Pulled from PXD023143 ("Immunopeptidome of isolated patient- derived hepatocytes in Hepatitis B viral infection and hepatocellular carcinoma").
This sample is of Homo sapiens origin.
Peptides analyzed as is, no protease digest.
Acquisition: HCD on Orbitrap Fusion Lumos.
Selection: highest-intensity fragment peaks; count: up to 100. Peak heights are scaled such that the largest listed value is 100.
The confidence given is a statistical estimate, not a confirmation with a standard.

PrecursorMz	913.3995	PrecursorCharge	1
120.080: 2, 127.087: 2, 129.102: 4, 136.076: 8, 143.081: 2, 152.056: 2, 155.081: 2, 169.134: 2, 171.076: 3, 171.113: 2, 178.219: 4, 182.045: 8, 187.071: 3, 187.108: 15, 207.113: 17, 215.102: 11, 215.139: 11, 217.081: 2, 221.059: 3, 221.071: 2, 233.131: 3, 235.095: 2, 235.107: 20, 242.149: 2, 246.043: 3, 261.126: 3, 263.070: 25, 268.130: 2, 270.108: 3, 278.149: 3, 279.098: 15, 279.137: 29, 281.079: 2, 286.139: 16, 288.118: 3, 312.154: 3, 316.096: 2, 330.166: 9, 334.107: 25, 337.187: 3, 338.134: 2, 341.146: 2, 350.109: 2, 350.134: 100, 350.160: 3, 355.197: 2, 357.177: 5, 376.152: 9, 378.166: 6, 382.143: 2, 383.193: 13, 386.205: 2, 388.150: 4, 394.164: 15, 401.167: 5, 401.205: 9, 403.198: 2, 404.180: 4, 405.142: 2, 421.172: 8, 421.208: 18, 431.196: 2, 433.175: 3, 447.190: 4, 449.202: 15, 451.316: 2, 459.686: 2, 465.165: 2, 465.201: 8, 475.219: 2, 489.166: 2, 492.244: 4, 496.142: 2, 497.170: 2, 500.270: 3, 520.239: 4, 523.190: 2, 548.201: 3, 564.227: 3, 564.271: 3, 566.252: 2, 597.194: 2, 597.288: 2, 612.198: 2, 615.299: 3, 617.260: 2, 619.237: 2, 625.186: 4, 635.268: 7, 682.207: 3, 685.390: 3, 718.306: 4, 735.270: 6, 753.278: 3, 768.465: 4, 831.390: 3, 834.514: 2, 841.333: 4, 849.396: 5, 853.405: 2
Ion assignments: 279.137 y2 +M[Oxidation]L | 394.164 y3 +D | 465.201 y4 +A | 564.271 y5 +V | 235.107 b2 +AY | 350.134 b3 +D | 449.202 b4 +V | 520.239 b5 +A | 635.268 b6 +D | 215.139 y2-CH4SO | 261.126 y2-H2O | 330.166 y3-CH4SO | 376.152 y3-H2O | 401.205 y4-CH4SO | 447.190 y4-H2O | 500.270 y5-CH4SO | 615.299 y6-CH4SO | 431.196 b4-H2O | 617.260 b6-H2O | 718.306 b7-CH4SO | 207.113 a2 | 421.208 a4 | 492.244 a5 | 849.396 precursor-CH4SO | 286.139 internal-DVA | 334.107 internal-ADM[Oxidation] | 378.166 internal-YDV | 401.167 internal-DVAD | 433.175 internal-VADM[Oxidation] | 136.076 imm(Y)
Shortlist:
* AYDVADM[Oxidation]L - 0.99
Modifications: oxidation on M7
Molecular formula: C39H60N8O15S
Monoisotopic mass: 912.3899 Da
Mass error: +2.6 ppm
Bonds covered: 5 of 7
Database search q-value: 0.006
Residues the ladder does not order: A1-Y2, M7-L8